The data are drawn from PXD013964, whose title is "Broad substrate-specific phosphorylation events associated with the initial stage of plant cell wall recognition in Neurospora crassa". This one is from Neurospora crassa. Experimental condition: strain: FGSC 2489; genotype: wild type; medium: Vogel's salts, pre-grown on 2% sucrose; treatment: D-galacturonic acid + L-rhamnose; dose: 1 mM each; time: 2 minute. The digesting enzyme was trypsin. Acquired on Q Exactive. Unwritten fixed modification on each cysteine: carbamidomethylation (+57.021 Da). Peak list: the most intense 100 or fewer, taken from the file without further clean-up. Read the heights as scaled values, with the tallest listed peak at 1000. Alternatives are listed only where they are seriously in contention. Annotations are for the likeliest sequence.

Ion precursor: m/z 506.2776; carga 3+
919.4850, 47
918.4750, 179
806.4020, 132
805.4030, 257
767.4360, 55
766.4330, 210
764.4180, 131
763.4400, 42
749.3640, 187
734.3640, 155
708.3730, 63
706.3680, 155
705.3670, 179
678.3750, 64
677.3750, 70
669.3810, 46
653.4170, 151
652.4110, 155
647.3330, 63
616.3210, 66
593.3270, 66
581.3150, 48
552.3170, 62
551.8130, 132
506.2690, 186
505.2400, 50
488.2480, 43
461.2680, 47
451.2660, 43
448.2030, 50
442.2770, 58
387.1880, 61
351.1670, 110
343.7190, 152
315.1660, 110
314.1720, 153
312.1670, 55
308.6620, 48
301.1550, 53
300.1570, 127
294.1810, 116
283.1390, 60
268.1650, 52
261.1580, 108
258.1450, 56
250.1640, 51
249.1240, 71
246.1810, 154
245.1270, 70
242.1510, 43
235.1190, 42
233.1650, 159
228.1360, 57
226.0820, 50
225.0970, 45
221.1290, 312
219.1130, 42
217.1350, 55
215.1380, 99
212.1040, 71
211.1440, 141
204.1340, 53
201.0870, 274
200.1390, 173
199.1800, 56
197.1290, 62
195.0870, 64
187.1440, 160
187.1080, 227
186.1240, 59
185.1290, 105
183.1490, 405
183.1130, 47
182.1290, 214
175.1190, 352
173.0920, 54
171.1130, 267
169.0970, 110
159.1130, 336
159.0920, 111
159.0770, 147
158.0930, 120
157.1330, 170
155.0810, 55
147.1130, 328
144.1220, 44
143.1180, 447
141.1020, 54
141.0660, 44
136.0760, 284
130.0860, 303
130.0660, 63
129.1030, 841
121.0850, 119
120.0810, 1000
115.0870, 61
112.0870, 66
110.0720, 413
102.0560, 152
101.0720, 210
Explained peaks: 147.1130 is y_1 +K | 204.1340 is y_2 +G | 448.2030 is y_4 +DE | 647.3330 is y_6 +AK | 734.3640 is y_7 +S | 805.4030 is y_8 +A | 918.4750 is y_9 +I | 616.3210 is y_12²⁺ +AEI | 187.1080 is b_2 +VS | 129.1030 is y_1-H2O | 130.0860 is y_1-NH3 | 186.1240 is y_2-H2O | 315.1660 is y_3-H2O | 169.0970 is b_2-H2O | 268.1650 is b_3-H2O | 159.1130 is a_2 | 102.0560 is imm E | 806.4020 is y_8+i | 919.4850 is y_9+i
Plausible peptides:
1. VSVAEIIASAKDEGK - 0.99
PTMs: none
Precursor error: -2.3 ppm
Explained intensity: 25%
Cleavages seen: 9 of 14
Source protein: Uncharacterized protein (NCU01121, Q1K766)
Residues whose order the peaks leave open: V1-S2, A4-I6, A10-K11, D12-E13